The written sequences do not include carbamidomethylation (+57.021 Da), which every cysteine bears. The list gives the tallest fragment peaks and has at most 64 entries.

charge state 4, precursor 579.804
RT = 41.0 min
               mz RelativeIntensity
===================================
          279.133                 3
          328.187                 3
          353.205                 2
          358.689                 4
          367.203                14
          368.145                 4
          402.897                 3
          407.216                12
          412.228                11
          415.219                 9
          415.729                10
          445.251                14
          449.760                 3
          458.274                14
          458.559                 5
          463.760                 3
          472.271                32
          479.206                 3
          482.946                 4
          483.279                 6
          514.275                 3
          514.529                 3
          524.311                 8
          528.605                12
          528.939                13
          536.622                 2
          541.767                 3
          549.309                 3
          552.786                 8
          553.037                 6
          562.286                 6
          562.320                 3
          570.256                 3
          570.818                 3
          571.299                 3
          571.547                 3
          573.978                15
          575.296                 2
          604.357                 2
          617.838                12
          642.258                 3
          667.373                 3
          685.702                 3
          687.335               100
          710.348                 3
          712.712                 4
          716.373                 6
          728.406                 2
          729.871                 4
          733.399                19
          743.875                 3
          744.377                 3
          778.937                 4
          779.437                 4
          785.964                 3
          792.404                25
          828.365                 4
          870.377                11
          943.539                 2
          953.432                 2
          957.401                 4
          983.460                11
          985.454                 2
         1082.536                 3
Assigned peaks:
* 710.348 = y6
* 870.377 = y7 +C
* 983.460 = y8 +L
* 1082.536 = y9 +V
* 541.767 = y9^2
* 687.335 = y12^2 +PGH
* 458.559 = y12^3
* 743.875 = y13^2 +I
* 792.404 = y14^2 +P
* 528.605 = y14^3
* 604.357 = b5
* 733.399 = b6 +E
* 367.203 = b6^2
* 415.729 = b7^2 +P
* 943.539 = b8 +I
* 472.271 = b8^2
* 549.309 = b10^2 +PG
* 617.838 = b11^2 +H
* 412.228 = b11^3
* 667.373 = b12^2 +V
* 445.251 = b12^3
* 482.946 = b13^3 +L
* 716.373 = b6-17
* 358.689 = b6-17^2
* 407.216 = b7-17^2
* 463.760 = b8-17^2
* 575.296 = precursor-18^4
* 483.279 = b13^3 isotope
* 528.939 = y14^3 isotope
* 744.377 = y13^2 isotope
Sequence: KRVYGEPIPGHVLCERVGSY - 90%
Molecular formula: C103H162N30O29S | Calculated monoisotopic mass: 2315.1845 Da | Explained intensity: 70% | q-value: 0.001 | Protein: Proteasome subunit alpha type-3 (CHLRE_14g619550v5, A8HP17) | Measured neutral mass: 2315.187 Da

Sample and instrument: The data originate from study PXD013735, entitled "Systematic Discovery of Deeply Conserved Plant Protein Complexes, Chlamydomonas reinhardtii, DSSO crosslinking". The analysed material came from Chlamydomonas reinhardtii. Experimental condition: run type: fraction series; strain: UTEX 90; material: whole-cell native extract; treatment: DSSO crosslinking (0.5 mM, 1 hour); extract: size exclusion chromatography fraction of native extract; fraction: SEC fraction 16. Proteolysis: chymotrypsin. Acquisition: CID on Orbitrap Fusion Lumos.